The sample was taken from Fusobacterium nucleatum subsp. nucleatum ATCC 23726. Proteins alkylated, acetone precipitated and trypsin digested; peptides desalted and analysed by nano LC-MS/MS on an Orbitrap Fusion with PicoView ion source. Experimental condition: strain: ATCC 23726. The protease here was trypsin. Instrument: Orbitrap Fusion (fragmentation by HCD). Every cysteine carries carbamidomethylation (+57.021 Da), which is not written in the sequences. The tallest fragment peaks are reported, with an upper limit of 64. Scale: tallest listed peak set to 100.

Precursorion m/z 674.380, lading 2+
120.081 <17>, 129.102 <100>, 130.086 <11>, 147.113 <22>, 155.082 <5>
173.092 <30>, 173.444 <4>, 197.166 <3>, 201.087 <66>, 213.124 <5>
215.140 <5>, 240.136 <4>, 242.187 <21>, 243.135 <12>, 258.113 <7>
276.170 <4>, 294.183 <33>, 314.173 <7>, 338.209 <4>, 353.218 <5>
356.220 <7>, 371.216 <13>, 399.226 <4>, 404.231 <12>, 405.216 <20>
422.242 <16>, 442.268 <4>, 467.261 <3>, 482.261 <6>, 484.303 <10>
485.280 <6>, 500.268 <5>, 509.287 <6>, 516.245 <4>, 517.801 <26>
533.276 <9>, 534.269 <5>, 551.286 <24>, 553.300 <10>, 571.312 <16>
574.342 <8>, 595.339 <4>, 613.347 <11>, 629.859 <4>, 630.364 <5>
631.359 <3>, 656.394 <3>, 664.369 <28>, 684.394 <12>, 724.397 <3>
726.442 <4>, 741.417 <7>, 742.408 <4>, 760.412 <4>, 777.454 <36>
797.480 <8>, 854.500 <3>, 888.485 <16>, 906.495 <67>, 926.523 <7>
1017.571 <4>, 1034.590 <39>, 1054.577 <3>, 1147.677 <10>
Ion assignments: 147.11 is y_1, 294.18 is y_2, 422.24 is y_3, 551.29 is y_4, 664.37 is y_5, 777.45 is y_6, 906.50 is y_7, 1034.59 is y_8, 517.80 is y_8(2+), 1147.68 is y_9, 574.34 is y_9(2+), 201.09 is b_2, 314.17 is b_3, 442.27 is b_4, 571.31 is b_5, 684.39 is b_6, 797.48 is b_7, 926.52 is b_8, 1054.58 is b_9, 129.10 is y_1-18, 130.09 is y_1-17, 276.17 is y_2-18, 404.23 is y_3-18, 405.22 is y_3-17, 533.28 is y_4-18, 888.49 is y_7-18, 1017.57 is y_8-17, 509.29 is y_8-17(2+), 629.86 is y_10-18(2+), 553.30 is b_5-18, 173.09 is a_2, 215.14 is int(EI-28), 242.19 is int(IK), 243.14 is int(EI), 338.21 is int(ELL-18), 356.22 is int(ELL), 120.08 is Imm-F, 630.36 is y_10-18(2+) M+1
Likeliest peptide: AEIKELLEQFK
How sure: very strong
Mods: none
Bonds covered: 9 of 10
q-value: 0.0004
Protein match: 2-hydroxyglutaryl-CoA dehydratase D-component (hgdB, D5RC19)
Location: 2-12
Protein's organism: Fusobacterium nucleatum
Residues the ladder does not order: A1-E2